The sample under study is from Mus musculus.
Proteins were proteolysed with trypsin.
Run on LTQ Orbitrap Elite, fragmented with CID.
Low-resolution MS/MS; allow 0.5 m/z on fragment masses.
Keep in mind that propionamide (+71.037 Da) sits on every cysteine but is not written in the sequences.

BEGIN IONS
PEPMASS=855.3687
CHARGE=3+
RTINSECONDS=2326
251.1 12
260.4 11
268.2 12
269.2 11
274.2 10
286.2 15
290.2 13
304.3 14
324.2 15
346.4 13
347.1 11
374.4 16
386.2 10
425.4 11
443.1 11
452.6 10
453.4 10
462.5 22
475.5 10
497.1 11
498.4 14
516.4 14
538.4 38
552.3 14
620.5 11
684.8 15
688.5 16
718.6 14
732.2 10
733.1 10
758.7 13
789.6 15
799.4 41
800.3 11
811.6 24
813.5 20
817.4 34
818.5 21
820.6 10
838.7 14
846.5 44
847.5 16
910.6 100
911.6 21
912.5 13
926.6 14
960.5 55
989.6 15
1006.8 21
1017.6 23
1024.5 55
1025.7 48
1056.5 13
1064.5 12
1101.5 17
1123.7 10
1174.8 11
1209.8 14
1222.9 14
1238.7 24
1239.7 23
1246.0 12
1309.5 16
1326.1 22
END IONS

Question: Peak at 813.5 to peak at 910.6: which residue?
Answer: Between the peaks lies a gap of 97.1, matching proline (P), for which the residue mass is 97.1.

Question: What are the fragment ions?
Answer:
b2-H2O 268.2
b2 286.2
y2 290.2
b4-H2O 498.4
b4 516.4
y4 538.4
b7-H2O 799.4
b7-H2O iso1 800.3
y6 813.5
b7 817.4
b7 iso1 818.5
y7 910.6
y7 iso1 911.6
b9 1017.6
y8 1024.5
b19++ 1064.5
b10-NH3 1101.5
y9 1123.7
y10 1238.7
y10 iso1 1239.7

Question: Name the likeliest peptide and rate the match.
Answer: ERDDGEDSLTHADVNPFQTM[Oxidation]DR
Posterior probability: 98%
Alternative assignments: none

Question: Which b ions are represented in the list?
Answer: b2, b4, b7, b9 and b19.

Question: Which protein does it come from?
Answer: Myeloid leukemia factor 1 (Mlf1, Q9QWV4), residues 56 to 77.

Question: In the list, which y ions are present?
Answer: y2, y4, y6, y7, y8, y9 and y10.